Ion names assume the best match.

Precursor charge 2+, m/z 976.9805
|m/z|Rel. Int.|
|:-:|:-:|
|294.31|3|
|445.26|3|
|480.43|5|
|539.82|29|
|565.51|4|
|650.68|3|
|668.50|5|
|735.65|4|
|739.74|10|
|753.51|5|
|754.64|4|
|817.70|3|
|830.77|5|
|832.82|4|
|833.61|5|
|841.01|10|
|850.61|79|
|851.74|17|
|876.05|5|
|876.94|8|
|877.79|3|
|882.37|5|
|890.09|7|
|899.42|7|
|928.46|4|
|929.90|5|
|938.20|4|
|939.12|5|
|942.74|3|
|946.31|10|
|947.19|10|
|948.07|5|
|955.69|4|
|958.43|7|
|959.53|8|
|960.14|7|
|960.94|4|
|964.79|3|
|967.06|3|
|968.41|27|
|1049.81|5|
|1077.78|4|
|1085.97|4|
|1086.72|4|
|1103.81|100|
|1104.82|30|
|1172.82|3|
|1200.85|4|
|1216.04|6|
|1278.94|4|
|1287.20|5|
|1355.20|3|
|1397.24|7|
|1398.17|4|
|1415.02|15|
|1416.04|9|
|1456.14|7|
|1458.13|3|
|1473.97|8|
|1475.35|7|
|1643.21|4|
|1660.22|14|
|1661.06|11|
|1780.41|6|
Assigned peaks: y9 1103.81, b7 850.61, y9 iso1 1104.82, p-H2O++ 968.41, b7 iso1 851.74, b12 1415.02, y14 1660.22, y14 iso1 1661.06, y6 739.74, b12 iso1 1416.04, y7 876.94, y13 1473.97, y13-H2O 1456.14, b7-NH3 833.61, y14++ 830.77, a9 1049.81, b3 480.43, y5 668.50, y9-H2O 1085.97, b7-H2O 832.82, y14-NH3 1643.21, b6 735.65, y10-H2O 1200.85, b9 1077.78, y7 iso1 877.79, b8 964.79, b2 294.31
Call: HRWPTGDNIHAEHQVR
Estimated probability: 0.99
Next best: none
Modified residues: none
Formula: C84H125N31O24
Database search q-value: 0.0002
Source protein: Pumilio homolog 1 (PUM1, Q14671)
Species: Homo sapiens
Precursor neutral mass: 1951.946 Da
Order taken from the database: H1-R2, P4-G6, H13-R16

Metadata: The sample was prepared from Homo sapiens. FLAG immunoprecipitation of FLAG-tagged PUM1/PUM2 from human cells; proteomic analysis on an LTQ Orbitrap XL. The sample: extract: FLAG immunoprecipitate. Proteins were proteolysed with trypsin. For these measurements the instrument was LTQ Orbitrap XL. Fragment masses are of low resolution, good to about 0.5 m/z.